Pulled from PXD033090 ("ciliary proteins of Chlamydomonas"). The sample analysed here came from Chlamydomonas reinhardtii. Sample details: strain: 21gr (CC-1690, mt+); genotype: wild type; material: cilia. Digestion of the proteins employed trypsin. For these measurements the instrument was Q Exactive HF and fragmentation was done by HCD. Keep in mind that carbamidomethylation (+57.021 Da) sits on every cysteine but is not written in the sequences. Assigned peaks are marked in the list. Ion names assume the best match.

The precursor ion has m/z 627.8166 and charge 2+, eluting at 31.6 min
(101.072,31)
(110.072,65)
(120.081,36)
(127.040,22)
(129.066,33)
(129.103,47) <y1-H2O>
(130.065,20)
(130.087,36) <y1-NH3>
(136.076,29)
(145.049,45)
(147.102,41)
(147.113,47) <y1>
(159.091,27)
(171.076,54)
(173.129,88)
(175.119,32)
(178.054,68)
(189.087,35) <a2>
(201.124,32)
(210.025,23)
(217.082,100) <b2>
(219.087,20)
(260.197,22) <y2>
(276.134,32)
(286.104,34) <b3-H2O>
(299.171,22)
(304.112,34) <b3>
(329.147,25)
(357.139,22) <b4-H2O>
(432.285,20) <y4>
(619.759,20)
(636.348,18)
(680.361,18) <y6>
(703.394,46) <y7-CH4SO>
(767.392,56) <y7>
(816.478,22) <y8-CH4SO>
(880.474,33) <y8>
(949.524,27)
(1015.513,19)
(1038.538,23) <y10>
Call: TDSALSM(+15.99)TTALK [0.99]
Modified residues: oxidation on M7; Matched intensity: 42%; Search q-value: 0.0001; Species: Chlamydomonas reinhardtii; Stretches of unproven order: T1-D2, M7-T8, T9-A10